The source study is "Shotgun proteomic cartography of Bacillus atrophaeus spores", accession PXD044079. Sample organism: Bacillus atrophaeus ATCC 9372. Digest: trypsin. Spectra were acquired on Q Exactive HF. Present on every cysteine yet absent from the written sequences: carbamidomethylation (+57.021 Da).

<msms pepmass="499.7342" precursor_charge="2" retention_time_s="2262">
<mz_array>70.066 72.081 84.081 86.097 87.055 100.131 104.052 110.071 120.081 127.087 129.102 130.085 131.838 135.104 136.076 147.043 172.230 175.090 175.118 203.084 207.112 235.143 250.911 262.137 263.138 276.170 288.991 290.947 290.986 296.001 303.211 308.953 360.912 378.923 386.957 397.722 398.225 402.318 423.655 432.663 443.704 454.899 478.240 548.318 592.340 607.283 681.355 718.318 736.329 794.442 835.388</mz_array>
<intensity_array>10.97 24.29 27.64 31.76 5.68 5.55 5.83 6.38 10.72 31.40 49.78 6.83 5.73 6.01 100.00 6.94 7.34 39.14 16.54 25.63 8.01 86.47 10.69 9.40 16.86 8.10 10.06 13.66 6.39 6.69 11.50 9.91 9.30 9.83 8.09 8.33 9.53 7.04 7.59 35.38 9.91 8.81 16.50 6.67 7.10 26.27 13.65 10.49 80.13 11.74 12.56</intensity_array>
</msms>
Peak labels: 175.12 y1+ +R, 478.24 y4+ +MTA, 607.28 y5+ +E, 736.33 y6+ +E, 835.39 y7+ +V, 263.14 b2+ +YV, 718.32 y6-H2O+, 235.14 a2+, 72.08 imm(V), 104.05 imm(M), 136.08 imm(Y)
Putative IDs:
#1 YVEEMTAR, 0.99
PTMs: none
Calculated mass: 997.4539 Da
Error: -0.0 ppm
Intensity explained: 43%
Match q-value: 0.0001
Measured neutral mass: 997.454 Da
Stretches of unproven order: M5-A7